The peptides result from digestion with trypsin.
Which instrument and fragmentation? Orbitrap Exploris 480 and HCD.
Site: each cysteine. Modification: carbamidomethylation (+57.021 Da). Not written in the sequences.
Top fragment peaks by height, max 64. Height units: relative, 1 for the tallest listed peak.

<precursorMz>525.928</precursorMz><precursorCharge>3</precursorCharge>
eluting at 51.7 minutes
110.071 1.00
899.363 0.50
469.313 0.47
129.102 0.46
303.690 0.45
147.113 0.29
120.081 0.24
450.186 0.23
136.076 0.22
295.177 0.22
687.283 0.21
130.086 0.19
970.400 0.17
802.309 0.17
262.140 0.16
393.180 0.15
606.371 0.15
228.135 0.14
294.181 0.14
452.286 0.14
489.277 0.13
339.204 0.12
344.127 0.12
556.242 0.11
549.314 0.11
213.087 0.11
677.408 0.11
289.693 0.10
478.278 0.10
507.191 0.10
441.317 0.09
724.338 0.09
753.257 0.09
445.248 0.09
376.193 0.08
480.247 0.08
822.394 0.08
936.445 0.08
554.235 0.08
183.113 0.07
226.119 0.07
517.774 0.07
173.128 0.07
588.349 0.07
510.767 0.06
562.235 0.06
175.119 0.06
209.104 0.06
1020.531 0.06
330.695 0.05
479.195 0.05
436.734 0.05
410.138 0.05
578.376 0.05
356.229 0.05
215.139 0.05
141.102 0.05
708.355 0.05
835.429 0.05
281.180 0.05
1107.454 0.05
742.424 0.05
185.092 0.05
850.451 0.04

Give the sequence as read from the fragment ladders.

Precursor at m/z 525.928 and 3+, hence neutral mass 1574.762 Da.

y series, C-terminal end first, starting from the mass of water plus a proton (19.018):
y1 147.113: +128.095 = K
y2 262.140: +115.027 = D
y3 393.180: +131.040 = M
y4 556.242: +163.062 = Y
y5 687.283: +131.041 = M
y6 802.309: +115.026 = D
y7 899.363: +97.054 = P
y8 970.400: +71.037 = A
y9 1107.454: +137.054 = H
Whole peptide (MH+) minus the last y ion: 468.32 = an unassigned stretch

The b ions, taken from the N-terminus, build up from a proton (1.007):
b 356.229: +355.222 = an unassigned stretch
b 469.313: +113.084 = L/I
b 606.371: +137.058 = H
b 677.408: +71.037 = A
b 1020.531: +343.123 = an unassigned stretch

These singly charged ions give only part of the sequence: <gap 355.222>LHAPDMYMDK. Any L could be I.

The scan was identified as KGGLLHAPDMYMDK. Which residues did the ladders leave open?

Gap 355.222 -> KGGL (355.222)
The peptide's calculated mass is 1574.759 Da.

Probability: 0.99
Marked peaks: 110.07 -> H immonium, 129.10 -> y1-H2O, 130.09 -> y1-NH3, 136.08 -> Y immonium, 147.11 -> y1, 185.09 -> internal PD-CO, 209.10 -> internal HA, 213.09 -> internal PD, 226.12 -> b3-NH3, 228.14 -> internal GGL, 262.14 -> y2, 295.18 -> b6-NH3²⁺, 303.69 -> b6²⁺, 330.70 -> b7-NH3²⁺, 339.20 -> b7²⁺, 344.13 -> internal PDM, 356.23 -> b4, 393.18 -> y3, 410.14 -> internal DMY, 436.73 -> b9-NH3²⁺, 441.32 -> a5, 445.25 -> b9²⁺, 450.19 -> y7²⁺, 452.29 -> b5-NH3, 469.31 -> b5, 507.19 -> internal PDMY, 510.77 -> b10²⁺, 554.24 -> y9²⁺, 556.24 -> y4, 578.38 -> a6, 606.37 -> b6, 677.41 -> b7, 687.28 -> y5, 724.34 -> y13²⁺, 753.26 -> internal PDMYMD, 802.31 -> y6, 899.36 -> y7, 970.40 -> y8, 1020.53 -> b10, 1107.45 -> y9